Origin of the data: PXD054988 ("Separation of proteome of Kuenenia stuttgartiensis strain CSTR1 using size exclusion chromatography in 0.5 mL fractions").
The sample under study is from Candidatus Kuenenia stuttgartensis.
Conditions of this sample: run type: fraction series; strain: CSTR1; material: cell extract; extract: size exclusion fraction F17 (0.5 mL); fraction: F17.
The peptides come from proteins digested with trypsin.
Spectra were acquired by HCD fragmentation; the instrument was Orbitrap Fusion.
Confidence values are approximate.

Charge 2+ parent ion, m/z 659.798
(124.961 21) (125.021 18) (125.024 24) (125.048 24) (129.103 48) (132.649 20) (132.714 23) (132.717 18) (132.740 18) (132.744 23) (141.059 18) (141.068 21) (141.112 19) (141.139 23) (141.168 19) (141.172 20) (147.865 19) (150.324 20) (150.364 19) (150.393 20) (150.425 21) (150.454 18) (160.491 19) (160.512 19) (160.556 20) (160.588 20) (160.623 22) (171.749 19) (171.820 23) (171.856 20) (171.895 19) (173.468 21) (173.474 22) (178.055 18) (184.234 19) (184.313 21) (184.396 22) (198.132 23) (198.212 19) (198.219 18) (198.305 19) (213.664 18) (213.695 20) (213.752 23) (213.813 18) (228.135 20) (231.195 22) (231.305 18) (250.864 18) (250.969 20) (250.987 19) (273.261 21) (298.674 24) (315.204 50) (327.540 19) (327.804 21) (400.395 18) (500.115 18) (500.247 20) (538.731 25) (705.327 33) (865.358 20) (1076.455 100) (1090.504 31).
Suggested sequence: KNPNC[Carbamidomethyl]PVC[Carbamidomethyl]SDK [fairly high, 90%]
Mods: carbamidomethylation on C5 and carbamidomethylation on C8
Calculated monoisotopic mass: 1317.5806 Da
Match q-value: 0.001
Annotated peaks:
  1076.455 y9
  129.103 y1-H2O
  705.327 y6
  538.731 y9++
  865.358 y7